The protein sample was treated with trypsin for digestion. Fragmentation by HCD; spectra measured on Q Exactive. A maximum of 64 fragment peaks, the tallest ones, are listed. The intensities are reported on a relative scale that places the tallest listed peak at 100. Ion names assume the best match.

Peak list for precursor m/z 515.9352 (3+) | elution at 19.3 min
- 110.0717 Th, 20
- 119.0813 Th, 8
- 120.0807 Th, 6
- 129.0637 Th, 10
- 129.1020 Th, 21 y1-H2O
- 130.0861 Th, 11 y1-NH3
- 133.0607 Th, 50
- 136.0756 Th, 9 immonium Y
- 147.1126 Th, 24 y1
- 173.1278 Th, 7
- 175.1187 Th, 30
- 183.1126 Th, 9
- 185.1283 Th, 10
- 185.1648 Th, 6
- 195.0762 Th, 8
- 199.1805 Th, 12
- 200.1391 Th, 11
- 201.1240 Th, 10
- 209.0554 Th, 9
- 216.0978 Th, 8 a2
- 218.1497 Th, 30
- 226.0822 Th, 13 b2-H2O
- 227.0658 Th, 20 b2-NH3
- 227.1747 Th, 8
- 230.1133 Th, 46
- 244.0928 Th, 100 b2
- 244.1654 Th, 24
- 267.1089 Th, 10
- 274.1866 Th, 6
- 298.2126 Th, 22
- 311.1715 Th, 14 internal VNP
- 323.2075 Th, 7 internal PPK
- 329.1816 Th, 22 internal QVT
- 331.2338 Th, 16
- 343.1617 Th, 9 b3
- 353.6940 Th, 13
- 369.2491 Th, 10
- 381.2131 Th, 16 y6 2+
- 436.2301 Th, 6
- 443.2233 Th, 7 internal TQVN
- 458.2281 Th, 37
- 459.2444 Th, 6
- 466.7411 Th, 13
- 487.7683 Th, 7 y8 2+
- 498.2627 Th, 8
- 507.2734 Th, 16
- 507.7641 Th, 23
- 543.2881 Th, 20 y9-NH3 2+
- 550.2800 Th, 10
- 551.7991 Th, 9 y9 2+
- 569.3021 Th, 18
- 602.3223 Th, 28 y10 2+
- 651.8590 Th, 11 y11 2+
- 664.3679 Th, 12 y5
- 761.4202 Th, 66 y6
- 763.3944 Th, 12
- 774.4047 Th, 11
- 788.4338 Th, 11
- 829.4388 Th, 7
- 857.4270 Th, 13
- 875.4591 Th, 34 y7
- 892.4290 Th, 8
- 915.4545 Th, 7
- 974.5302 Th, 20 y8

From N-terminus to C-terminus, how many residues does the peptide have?
13 residues long.

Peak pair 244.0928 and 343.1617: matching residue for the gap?
A gap of 99.0689 fits valine (V), residue mass 99.0684.

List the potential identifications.
DQVTQVNPPKYEK
Chance of being right: 99%

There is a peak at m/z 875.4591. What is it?
The signal at m/z 875.4591 corresponds to y7, namely the last 7 residues (NPPKYEK), charge 1+.

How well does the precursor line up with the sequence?
The m/z calculates to 515.9351, so the error is +0.2 ppm.

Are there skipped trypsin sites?
Yes, 1; the enzyme did not cut after K10.